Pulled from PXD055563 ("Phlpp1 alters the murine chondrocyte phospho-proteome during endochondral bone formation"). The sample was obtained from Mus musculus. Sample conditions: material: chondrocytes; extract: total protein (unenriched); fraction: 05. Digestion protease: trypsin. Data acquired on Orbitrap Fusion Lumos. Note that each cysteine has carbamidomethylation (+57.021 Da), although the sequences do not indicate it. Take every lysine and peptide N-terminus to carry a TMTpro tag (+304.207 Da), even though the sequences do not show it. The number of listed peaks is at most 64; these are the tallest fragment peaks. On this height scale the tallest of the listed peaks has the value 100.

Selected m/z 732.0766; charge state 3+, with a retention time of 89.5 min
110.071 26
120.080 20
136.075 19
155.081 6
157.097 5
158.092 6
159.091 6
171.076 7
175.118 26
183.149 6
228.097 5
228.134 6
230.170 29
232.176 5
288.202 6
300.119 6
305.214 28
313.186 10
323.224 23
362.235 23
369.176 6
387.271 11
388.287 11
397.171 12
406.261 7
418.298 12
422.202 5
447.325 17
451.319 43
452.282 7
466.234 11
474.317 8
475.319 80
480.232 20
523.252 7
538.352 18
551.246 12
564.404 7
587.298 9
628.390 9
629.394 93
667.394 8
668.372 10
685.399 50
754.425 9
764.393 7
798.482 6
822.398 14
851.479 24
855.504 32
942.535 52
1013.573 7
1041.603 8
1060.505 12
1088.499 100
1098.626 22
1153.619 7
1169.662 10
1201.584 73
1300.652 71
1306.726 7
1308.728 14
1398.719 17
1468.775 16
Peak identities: {"y1-17": 158.09, "y1": 175.12, "int P[+15.9949]GG": 228.10, "int AGV": 228.13, "y2": 288.20, "int P[+15.9949]GE": 300.12, "cleaved tag": 305.21, "b1": 362.24, "int PP[+15.9949]GE": 397.17, "int PGPP[+15.9949]G": 422.20, "a2": 447.33, "b2": 475.32, "int PGPP[+15.9949]GE": 551.25, "b4": 629.39, "y7-17": 668.37, "y7": 685.40, "y8": 798.48, "y9": 855.50, "y10": 942.54, "y11": 1041.60, "y12": 1098.63, "b10": 1153.62, "y13": 1169.66, "y16": 1468.78}
Top hit: GLPGPP[+15.9949]GEAGVSGLP[+15.9949]GGIGLR
Confidence in the match: 70%
Close rivals: another sequence or form (30%)